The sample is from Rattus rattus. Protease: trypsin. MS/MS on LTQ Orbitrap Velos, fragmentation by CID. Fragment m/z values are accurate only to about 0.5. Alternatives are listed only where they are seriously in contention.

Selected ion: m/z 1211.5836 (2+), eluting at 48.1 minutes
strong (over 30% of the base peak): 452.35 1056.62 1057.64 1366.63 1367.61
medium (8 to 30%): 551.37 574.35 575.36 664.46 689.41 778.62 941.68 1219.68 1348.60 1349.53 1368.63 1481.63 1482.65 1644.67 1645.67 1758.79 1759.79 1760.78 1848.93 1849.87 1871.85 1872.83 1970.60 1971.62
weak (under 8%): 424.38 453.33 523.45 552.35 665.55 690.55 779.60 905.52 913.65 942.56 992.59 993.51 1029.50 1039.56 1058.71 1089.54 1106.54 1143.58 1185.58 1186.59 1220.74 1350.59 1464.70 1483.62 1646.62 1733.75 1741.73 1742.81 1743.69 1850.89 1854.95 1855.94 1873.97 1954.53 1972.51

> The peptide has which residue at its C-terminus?
Arginine [R].

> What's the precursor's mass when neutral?
Multiplying (m/z − 1.00728) by 2 gives a neutral mass of 2421.153 Da.

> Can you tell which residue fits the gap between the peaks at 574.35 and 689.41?
The match is aspartate (D): gap 115.06, residue mass 115.03.

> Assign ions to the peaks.
y4 (574.35), y5 (689.41), y7 (905.52), y8 (992.59), y9 (1106.54), y11 (1366.63), y12 (1481.63), y13 (1644.67), y14 (1758.79), y15 (1871.85), b1 (452.35), b2 (551.37), b3 (664.46), b4 (778.62), b5 (941.68), b6 (1056.62), b7 (1219.68), b12 (1733.75), b13 (1848.93), y9-NH3 (1089.54), y10-H2O (1185.58), y11-H2O (1348.60), y11-NH3 (1349.53), y12-NH3 (1464.70), y14-NH3 (1741.73), y15-NH3 (1854.95), b6-NH3 (1039.56), a1 (424.38), a2 (523.45), a5 (913.65), b1 isotope (453.33), b2 isotope (552.35), y4 isotope (575.36), b3 isotope (665.55), y5 isotope (690.55), b4 isotope (779.60), b5 isotope (942.56), y8 isotope (993.51), b6 isotope (1057.64), b7 isotope (1220.74), y11-NH3 isotope (1350.59), y11 isotope (1367.61), y12 isotope (1482.65), y13 isotope (1645.67), y14-NH3 isotope (1742.81), y14 isotope (1759.79), b13 isotope (1849.87), y15-NH3 isotope (1855.94), y15 isotope (1872.83)

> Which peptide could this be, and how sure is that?
[iTRAQ8plex]-FVINYDYPNSSEDYVHR (99%)